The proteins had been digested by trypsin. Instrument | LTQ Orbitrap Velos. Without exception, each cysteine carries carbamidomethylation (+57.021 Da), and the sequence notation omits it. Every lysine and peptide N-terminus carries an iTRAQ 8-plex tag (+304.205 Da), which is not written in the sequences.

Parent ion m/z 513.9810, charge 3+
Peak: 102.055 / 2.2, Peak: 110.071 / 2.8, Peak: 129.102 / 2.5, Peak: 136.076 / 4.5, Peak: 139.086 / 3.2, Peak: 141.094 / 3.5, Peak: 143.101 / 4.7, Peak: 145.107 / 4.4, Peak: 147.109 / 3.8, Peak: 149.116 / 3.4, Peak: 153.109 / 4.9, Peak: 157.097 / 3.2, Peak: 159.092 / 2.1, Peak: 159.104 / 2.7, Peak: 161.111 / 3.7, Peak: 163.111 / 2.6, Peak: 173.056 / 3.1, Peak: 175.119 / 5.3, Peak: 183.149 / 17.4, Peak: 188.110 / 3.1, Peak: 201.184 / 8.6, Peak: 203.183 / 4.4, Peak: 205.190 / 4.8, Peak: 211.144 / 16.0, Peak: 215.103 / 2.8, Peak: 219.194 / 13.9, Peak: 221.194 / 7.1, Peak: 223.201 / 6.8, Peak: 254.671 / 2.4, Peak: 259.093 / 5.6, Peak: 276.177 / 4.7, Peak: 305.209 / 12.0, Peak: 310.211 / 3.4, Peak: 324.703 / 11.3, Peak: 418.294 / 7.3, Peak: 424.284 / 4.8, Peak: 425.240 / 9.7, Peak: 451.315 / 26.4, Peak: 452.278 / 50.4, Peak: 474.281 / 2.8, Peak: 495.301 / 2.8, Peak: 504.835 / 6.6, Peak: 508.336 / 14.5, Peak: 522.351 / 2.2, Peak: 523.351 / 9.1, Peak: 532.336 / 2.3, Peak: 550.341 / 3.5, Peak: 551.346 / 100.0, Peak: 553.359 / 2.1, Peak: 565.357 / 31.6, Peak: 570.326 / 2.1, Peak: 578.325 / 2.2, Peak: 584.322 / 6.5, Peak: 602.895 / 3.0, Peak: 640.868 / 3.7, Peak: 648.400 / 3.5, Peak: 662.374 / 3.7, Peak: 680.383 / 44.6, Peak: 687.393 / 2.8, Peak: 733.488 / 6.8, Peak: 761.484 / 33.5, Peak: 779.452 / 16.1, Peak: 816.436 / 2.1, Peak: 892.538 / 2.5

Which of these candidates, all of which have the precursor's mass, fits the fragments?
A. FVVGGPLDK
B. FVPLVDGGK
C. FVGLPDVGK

FVPLVDGGK, listed as B. b and y ions matched: 4 for A, 12 for B and 6 for C.

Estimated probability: 99%
Marked peaks: internal-DG = 173.056, internal-PL-CO = 183.149, internal-PL = 211.144, internal-VD = 215.103, y2++ = 254.671, whole tag = 305.209, internal-VPL = 310.211, a1 = 424.284, internal-PLVD = 425.240, y1 = 451.315, b1 = 452.278, y7++ = 495.301, y2 = 508.336, a2 = 523.351, b2 = 551.346, y3 = 565.357, b3 = 648.400, y4-H2O = 662.374, y4 = 680.383, a4 = 733.488, b4 = 761.484, y5 = 779.452, y6 = 892.538